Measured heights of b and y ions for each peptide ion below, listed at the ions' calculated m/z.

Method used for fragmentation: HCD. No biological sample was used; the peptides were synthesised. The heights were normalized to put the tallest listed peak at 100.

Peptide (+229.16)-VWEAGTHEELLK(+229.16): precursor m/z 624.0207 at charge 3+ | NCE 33
<peaks>
* (329.239;16) "b1"
* (376.276;84) "y1"
* (489.360;89) "y2"
* (499.298;34) "y6^2"
* (505.766;56) "b7^2"
* (515.318;6) "b2"
* (549.821;3) "y7^2"
* (570.288;77) "b8^2"
* (578.332;4) "y8^2"
* (602.444;56) "y3"
* (613.851;13) "y9^2"
* (634.809;100) "b9^2"
* (644.361;24) "b3"
* (678.372;3) "y10^2"
* (691.351;28) "b10^2"
* (715.398;10) "b4"
* (731.486;59) "y4"
* (747.893;5) "b11^2"
* (771.412;6) "y11^2"
* (772.419;21) "b5"
* (860.529;41) "y5"
* (873.467;45) "b6"
* (997.588;4) "y6"
* (1010.526;2) "b7"
</peaks>

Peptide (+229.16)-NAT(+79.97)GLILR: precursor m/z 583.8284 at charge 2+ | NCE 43
<peaks>
* (175.119;100) "y1"
* (288.203;11) "y2"
* (344.213;30) "b1"
* (401.287;8) "y3"
* (415.250;13) "b2"
* (514.371;3) "y4"
* (571.393;19) "y5"
* (653.286;2) "b4"
* (766.370;4) "b5"
</peaks>

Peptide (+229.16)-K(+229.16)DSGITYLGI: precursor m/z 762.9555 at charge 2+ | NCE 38
<peaks>
* (132.102;3) "y1"
* (189.123;6) "y2"
* (302.207;3) "y3"
* (480.300;34) "b5^2"
* (530.824;100) "b6^2"
* (587.428;3) "b1"
* (612.355;54) "b7^2"
* (668.897;13) "b8^2"
* (697.408;8) "b9^2"
* (702.455;4) "b2"
* (846.509;4) "b4"
* (959.593;6) "b5"
* (1060.640;6) "b6"
* (1223.704;3) "b7"
</peaks>